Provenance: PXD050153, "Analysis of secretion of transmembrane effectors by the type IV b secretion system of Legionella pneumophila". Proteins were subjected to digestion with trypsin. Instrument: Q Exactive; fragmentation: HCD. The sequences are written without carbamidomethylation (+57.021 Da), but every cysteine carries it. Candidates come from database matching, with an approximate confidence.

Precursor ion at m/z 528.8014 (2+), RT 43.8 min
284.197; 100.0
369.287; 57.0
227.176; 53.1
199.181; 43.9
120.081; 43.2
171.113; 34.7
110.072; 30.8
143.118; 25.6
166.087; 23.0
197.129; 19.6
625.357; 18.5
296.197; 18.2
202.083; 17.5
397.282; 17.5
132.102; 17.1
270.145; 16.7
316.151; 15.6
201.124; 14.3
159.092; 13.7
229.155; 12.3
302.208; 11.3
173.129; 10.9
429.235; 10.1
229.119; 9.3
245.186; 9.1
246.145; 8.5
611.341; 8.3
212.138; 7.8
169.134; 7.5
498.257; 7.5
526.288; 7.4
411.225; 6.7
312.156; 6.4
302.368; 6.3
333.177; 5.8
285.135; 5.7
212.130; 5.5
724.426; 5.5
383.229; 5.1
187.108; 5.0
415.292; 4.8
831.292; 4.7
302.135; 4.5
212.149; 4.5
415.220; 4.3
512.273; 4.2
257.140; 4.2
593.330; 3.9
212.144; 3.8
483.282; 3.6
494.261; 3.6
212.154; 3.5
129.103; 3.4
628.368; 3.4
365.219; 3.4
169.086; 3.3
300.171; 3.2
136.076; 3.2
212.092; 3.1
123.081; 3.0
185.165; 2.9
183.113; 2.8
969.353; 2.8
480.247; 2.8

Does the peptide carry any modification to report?
Modifications to report: none.

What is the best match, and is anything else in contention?
ISLDPVVSNL (firm, 99%)

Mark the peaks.
y1 at 132.10, y2 at 246.15, y3 at 333.18, y6 at 628.37, b2 at 201.12, b4 at 429.24, b5 at 526.29, b6 at 625.36, b7 at 724.43, y2-NH3 at 229.12, y3-NH3 at 316.15, y4-NH3 at 415.22, y6-NH3 at 611.34, b2-H2O at 183.11, b3-H2O at 296.20, b4-H2O at 411.23, a2 at 173.13, int(DPV) at 312.16, int(PVVS) at 383.23

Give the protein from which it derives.
IcmF protein (icmF, O54529), residues 856 to 865; number of other genes with the same peptide: 3.